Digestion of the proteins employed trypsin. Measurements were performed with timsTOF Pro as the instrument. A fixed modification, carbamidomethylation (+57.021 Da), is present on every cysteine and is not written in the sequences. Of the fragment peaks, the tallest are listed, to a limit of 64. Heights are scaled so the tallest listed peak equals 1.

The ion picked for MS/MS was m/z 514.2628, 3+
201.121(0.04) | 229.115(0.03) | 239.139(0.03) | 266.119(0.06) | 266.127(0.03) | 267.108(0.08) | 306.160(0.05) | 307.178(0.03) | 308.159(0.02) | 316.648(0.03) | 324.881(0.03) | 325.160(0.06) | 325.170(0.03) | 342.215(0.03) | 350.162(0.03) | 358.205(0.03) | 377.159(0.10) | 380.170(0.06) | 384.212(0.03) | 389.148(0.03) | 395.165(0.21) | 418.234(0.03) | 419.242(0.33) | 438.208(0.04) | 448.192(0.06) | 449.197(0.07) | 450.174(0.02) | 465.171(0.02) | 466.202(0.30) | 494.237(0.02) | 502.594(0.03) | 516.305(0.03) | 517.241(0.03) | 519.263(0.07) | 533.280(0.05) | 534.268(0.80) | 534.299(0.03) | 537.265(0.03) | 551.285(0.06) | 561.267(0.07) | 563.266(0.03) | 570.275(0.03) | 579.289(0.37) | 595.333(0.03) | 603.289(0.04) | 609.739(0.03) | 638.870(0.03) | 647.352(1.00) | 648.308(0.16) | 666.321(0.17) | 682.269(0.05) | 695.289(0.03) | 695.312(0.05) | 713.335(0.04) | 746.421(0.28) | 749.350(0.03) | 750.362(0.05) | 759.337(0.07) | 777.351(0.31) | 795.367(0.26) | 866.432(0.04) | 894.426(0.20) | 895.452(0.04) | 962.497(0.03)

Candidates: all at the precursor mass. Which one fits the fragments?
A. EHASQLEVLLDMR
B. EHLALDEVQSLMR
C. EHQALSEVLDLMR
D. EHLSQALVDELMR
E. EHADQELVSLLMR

Pick C, EHQALSEVLDLMR.

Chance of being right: 0.99
Peak annotations: int LS = 201.121; int HQ = 266.127; b2 = 267.108; y2 = 306.160; b3-18 = 377.159; b3 = 395.165; y3 = 419.242; a4 = 438.208; b4-18 = 448.192; b4 = 466.202; y4-17 = 517.241; y4 = 534.268; b5-18 = 561.267; b5 = 579.289; y5 = 647.352; b6-18 = 648.308; b6 = 666.321; y6 = 746.421; b7-18 = 777.351; b7 = 795.367; a8 = 866.432; b8 = 894.426; y8 = 962.497